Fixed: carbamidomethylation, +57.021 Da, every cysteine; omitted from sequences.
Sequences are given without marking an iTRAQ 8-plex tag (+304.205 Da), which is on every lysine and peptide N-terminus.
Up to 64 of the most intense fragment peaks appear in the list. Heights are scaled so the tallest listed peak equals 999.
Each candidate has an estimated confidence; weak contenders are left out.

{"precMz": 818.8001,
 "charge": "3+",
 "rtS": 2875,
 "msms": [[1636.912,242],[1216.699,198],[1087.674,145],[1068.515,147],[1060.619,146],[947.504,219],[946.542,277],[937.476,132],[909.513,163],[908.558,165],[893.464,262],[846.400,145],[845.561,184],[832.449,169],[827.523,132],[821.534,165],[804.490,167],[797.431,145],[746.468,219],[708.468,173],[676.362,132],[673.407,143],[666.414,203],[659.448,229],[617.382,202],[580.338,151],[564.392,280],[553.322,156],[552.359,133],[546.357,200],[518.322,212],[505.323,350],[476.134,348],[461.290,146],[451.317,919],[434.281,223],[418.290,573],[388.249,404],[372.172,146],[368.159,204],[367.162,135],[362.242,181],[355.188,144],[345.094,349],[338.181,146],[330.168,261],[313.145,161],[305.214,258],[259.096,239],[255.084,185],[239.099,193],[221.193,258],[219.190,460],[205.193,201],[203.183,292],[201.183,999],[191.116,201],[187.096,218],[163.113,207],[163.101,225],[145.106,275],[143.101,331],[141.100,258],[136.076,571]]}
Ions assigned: y1 (451.317), y2 (564.392), b1 (418.290), b2 (546.357), b3 (659.448), b4 (746.468), b7 (1087.674), b8 (1216.699), y4-NH3 (804.490), b5-H2O (827.523), tag ion (305.214)
Sequence: LQLSVLEEAMQSQELK
Estimated probability: 0.99
Modifications: only the fixed ones
Elemental formula: C93[13C]14H184N26[15N]2O34S
Theoretical neutral mass: 2453.3661 Da
Error: +5.0 ppm
Matched intensity: 21%
Bond coverage: 8 of 15
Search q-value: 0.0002
Protein match: WIT1/2 N-terminal helical bundle domain-containing protein (Ahy_A03g016214, A0A445E2K3)
Species: Arachis hypogaea
Measured neutral mass: 2453.378 Da

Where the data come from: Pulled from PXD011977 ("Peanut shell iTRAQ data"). Sample origin: Arachis hypogaea. Conditions of this sample: run type: fraction series; material: shell; extract: high-pH reversed-phase peptide fraction; itraq channels: mixed treatment conditions. The proteins underwent trypsin digestion. Instrument | TripleTOF 5600.